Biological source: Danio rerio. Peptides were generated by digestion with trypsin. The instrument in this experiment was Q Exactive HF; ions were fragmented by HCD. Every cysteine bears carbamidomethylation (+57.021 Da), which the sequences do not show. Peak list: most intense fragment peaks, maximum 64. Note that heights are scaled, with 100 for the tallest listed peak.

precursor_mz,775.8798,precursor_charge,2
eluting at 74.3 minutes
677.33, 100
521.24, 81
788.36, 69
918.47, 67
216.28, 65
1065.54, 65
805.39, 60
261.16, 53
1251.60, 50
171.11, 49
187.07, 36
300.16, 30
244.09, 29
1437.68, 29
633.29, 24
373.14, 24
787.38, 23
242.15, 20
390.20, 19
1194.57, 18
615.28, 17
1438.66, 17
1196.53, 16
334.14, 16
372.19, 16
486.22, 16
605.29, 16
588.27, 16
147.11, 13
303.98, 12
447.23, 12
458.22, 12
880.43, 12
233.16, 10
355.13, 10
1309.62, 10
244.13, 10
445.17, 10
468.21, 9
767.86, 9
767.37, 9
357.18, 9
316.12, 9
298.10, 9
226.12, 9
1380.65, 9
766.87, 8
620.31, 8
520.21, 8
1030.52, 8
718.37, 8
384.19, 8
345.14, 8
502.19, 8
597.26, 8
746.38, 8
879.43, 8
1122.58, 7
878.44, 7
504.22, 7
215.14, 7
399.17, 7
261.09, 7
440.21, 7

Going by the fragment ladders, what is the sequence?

At charge 2+, a precursor m/z of 775.8798 gives a neutral mass of 1549.745 Da.

Stepping through the y ions from the C-terminus, beginning from water plus a proton (19.018):
y1 147.11: +128.09 = K
y2 261.16: +114.05 = N
y3 390.20: +129.04 = E
y4 521.24: +131.04 = M
y5 620.31: +99.07 = V
y6 677.33: +57.02 = G
y7 805.39: +128.06 = Q
y8 918.47: +113.08 = L/I
y9 1065.54: +147.07 = F
y? 1251.60: +186.06 = a gap (could be W, or A + D, or E + G, in either order)
y? 1380.65: +129.05 = E
y? 1437.68: +57.03 = G
Difference between MH+ and the last y ion: 113.07 = L/I

b series, read from the N-terminus, beginning at a proton (1.007):
b2 171.11: +170.10 = a gap (could be A + V, or G + L/I, in either order)
b3 300.16: +129.05 = E
b4 357.18: +57.02 = G
b5 486.22: +129.04 = E
b6 633.29: +147.07 = F
b7 746.38: +113.09 = L/I
b? 1030.52: +284.14 = a gap (could be F + H, or Q + R, in either order)

The match is IGEGEFIQGVMENK (calculated mass 1549.745 Da). The steps do not tell L from I, so the letters chosen there are not shown by the ladders.

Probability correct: 99%
Marked peaks:
147.11	y1
171.11	b2
187.07	internal-GE
242.15	internal-IQ
244.09	internal-EN
244.13	y2-NH3
261.09	internal-ME
261.16	y2
298.10	internal-EGE-H2O
300.16	b3
316.12	internal-EGE
334.14	internal-GEF
357.18	b4
372.19	y3-H2O
373.14	internal-GEGE
390.20	y3
447.23	internal-GEFI
458.22	a5
468.21	b5-H2O
486.22	b5
521.24	y4
605.29	a6
615.28	b6-H2O
620.31	y5
633.29	b6
677.33	y6
746.38	b7
766.87	prec-H2O++
767.37	prec-NH3++
787.38	y7-H2O
788.36	y7-NH3
805.39	y7
918.47	y8
1030.52	b10
1065.54	y9
1251.60	y11
1380.65	y12
1437.68	y13